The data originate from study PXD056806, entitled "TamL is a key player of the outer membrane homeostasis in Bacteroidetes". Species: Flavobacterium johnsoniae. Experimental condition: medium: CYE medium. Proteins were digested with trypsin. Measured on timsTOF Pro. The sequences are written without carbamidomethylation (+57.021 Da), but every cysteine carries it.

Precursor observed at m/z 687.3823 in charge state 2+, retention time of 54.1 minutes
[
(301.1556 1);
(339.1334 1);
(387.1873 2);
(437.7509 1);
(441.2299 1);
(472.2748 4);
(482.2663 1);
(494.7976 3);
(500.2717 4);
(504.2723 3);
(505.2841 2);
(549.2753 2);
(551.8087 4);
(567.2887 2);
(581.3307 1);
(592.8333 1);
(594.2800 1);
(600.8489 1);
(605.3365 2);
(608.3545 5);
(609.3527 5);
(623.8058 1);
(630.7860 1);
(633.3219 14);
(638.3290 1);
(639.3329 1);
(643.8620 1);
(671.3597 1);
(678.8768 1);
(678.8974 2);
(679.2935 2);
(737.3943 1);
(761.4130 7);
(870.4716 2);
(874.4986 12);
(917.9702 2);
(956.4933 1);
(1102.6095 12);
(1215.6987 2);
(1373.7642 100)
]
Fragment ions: 387.1873: b4 | 437.7509: y9(2+) | 472.2748: a5 | 482.2663: b5-H2O | 500.2717: b5 | 504.2723: y6 | 551.8087: y11(2+) | 605.3365: b13-H2O(2+) | 608.3545: y12(2+) | 633.3219: y7 | 643.8620: y13(2+) | 678.8768: prec-NH3(2+) | 761.4130: y8 | 874.4986: y9 | 1102.6095: y11 | 1215.6987: y12 | 1373.7642: prec
Peptide matches:
#1 SAIDILKESAAGAK: leaning
#2 SALDILKESAAGAK: doubtful
I/L variants: identical fragment masses.
Precursor neutral mass: 1372.750 Da